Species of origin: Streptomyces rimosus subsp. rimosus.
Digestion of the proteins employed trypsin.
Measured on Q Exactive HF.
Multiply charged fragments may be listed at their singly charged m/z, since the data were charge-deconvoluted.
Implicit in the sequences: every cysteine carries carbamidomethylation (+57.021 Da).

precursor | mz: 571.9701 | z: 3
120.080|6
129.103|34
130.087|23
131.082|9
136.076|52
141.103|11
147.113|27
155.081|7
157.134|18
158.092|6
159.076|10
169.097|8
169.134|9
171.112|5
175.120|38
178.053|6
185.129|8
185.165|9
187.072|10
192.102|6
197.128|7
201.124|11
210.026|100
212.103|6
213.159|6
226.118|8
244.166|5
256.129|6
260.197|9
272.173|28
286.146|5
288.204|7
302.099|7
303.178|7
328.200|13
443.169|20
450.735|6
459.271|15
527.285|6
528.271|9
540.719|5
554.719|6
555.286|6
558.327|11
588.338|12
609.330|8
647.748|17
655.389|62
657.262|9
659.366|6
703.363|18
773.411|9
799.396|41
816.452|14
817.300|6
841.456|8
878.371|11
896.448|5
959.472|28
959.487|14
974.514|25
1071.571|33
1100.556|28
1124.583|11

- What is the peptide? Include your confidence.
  {"LREEGVDPYPVGVQR": "almost certain"}

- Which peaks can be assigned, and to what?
  175.120 [y1] | 303.178 [y2] | 459.271 [y4] | 655.389 [y6] | 328.200 [y6^2] | 528.271 [b4] | 799.396 [b7] | 896.448 [b8] | 158.092 [y1-NH3] | 286.146 [y2-NH3] | 256.129 [b4-NH3^2] | 136.076 [Y immonium]